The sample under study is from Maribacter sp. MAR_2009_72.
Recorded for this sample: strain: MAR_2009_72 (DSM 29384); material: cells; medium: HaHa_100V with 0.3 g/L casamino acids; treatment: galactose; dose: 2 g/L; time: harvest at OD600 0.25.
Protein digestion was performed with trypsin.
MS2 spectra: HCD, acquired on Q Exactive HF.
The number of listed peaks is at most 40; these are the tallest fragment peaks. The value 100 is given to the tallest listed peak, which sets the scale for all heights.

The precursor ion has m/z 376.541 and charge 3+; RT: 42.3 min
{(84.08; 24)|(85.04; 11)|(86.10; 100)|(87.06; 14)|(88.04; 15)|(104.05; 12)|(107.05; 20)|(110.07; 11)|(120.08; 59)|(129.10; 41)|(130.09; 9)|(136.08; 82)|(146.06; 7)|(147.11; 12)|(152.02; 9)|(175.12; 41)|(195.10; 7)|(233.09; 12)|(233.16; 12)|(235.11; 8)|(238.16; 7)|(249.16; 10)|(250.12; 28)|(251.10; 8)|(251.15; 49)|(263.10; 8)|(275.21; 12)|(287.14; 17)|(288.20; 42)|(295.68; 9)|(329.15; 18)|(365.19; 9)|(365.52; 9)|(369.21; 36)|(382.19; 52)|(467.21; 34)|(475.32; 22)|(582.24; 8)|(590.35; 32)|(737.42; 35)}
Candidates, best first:
#1 NYIFDSIKK: very high, 99%
Modified residues: none | Chemical formula: C53H82N12O15 | Monoisotopic mass: 1126.6023 Da | Cleavages seen: 5 of 8 | Stretches of unproven order: N1-I3, S6-I7
Annotated peaks:
y1: 147.11
y2: 275.21
y4: 475.32
y4(2+): 238.16
y5: 590.35
y5(2+): 295.68
y6: 737.42
y6(2+): 369.21
y1-H2O: 129.10
y1-NH3: 130.09
a1: 87.06
a2: 250.12
int. FD-CO: 235.11
int. FD: 263.10
immonium K-NH3: 84.08
immonium L/I: 86.10
immonium D: 88.04
immonium F: 120.08
immonium Y: 136.08